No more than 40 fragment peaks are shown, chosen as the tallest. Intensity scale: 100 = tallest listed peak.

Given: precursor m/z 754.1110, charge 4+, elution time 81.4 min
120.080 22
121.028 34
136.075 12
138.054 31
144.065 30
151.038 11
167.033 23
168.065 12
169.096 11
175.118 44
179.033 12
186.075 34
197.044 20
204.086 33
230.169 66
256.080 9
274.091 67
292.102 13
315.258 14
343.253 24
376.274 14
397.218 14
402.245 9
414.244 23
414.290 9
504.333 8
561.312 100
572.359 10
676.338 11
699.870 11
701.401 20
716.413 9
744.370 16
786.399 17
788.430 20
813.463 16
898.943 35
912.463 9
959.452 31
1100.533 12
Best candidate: [TMT6plex]-LAGTESPVREEPGEDFPAAR with O-linked sugar of composition HexNAc1Hex1NeuAc1 (+656.228 Da); the site is not settled
P(correct): 0.90
Observed mass: 3012.415 Da
Assignments:
175.118  y1
414.244  y4
561.312  y5
676.338  y6
959.452  y9
343.253  b1
414.290  b2
572.359  b4
701.401  b5
788.430  b6
699.870  b11 2+
898.943  b15 2+
397.218  y4-NH3
315.258  a1
138.054  HexNAc fragment oxonium
144.065  HexNAc fragment oxonium
168.065  HexNAc-2H2O oxonium
186.075  HexNAc-H2O oxonium
204.086  HexNAc oxonium
274.091  NeuAc-H2O oxonium
292.102  NeuAc oxonium
786.399  Y0 3+
169.096  internal-PA
120.080  immonium F
230.169  tag ion

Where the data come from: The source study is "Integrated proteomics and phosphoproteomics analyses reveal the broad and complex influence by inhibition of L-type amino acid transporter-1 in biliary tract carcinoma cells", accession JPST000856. Organism(s): Homo sapiens. Sample details: strain: KKU-100; material: biliary tract cancer cells; extract: whole proteome. Digestion: trypsin. The data come from Q Exactive.